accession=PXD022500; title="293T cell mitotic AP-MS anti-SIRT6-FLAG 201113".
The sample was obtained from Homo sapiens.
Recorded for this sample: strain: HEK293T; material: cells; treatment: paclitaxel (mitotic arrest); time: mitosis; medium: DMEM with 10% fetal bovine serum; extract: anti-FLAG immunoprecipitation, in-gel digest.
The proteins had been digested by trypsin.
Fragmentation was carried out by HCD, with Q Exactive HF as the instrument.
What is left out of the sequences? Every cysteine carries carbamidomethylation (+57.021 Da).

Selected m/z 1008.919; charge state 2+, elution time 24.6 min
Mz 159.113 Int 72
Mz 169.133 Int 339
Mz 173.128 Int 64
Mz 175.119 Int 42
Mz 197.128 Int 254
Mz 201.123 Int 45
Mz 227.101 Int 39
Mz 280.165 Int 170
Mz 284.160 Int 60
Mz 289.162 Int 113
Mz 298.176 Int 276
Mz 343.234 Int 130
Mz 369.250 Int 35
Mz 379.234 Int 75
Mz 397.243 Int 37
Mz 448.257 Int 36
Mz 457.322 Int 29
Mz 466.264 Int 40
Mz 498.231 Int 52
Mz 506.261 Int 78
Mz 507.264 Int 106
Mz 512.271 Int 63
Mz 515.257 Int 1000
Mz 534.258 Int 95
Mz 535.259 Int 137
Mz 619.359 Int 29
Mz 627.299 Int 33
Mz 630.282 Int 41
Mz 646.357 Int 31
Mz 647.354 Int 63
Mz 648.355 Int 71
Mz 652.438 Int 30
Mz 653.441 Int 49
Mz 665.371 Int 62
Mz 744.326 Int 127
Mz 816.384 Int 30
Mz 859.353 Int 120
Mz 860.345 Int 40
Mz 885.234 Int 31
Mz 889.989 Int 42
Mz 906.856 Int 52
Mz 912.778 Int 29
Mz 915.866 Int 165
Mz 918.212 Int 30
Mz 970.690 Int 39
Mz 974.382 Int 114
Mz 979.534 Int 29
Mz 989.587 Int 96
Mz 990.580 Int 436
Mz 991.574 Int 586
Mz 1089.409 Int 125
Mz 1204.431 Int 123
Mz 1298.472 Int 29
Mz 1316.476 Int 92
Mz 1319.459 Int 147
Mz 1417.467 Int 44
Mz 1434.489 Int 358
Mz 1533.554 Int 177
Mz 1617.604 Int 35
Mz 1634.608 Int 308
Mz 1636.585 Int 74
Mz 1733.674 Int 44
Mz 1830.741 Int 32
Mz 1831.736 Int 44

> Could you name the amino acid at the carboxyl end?
Arginine, R.

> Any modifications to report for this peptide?
No, none to report.

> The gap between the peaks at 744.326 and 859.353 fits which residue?
The match is aspartate (D): gap 115.027, residue mass 115.027.

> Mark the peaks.
175.119 is y(1) +R | 289.162 is y(2) +N | 515.257 is y(4) +PE | 630.282 is y(5) +D | 744.326 is y(6) +N | 859.353 is y(7) +D | 974.382 is y(8) +D | 1089.409 is y(9) +D | 1204.431 is y(10) +D | 1319.459 is y(11) +D | 1434.489 is y(12) +D | 1533.554 is y(13) +V | 1634.608 is y(14) +T | 1733.674 is y(15) +V | 1830.741 is y(16) +P | 915.866 is y(16)^2+ | 284.160 is b(3) +SVP | 498.231 is y(4)-17 | 1417.467 is y(12)-17 | 906.856 is y(16)-18^2+ | 466.264 is b(5)-18 | 159.113 is a(2) | 169.133 is int. VP-28 | 173.128 is int. VT-28 | 197.128 is int. VP | 201.123 is int. VT | 227.101 is int. PE | 280.165 is int. PVT-18 | 298.176 is int. PVT | 397.243 is int. VPVT | 512.271 is int. PVTVD | 627.299 is int. PVTVDD | 1831.736 is y(16) isotope

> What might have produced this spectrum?
SVPVTVDDDDDDNDPENR
Estimated confidence: very high
Also possible: none close